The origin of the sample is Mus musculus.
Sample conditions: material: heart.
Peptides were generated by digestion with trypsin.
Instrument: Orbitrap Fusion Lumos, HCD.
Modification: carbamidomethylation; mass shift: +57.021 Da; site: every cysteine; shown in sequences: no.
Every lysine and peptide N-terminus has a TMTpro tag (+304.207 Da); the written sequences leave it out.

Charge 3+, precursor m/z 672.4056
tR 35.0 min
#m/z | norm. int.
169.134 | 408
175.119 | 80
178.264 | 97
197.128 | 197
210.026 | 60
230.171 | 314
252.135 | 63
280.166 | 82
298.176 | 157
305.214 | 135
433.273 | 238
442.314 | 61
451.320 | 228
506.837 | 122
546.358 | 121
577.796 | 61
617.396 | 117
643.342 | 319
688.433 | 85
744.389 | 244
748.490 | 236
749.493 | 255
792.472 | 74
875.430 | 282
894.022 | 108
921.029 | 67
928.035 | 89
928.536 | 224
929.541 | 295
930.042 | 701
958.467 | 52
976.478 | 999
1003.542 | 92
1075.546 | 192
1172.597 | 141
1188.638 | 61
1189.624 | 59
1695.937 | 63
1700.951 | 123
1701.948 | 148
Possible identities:
- QLAAAEDEKK, probability 0.90
PTMs: only the fixed ones
Monoisotopic mass: 2014.1880 Da
Matched intensity: 16%
Bond coverage: 7 of 9
Observed mass: 2014.195 Da
Ions assigned: 305.214 -> whole tag, 433.273 -> b1, 442.314 -> y2 2+, 451.320 -> y1, 506.837 -> y3 2+, 546.358 -> b2, 617.396 -> b3, 688.433 -> b4, 1003.542 -> b7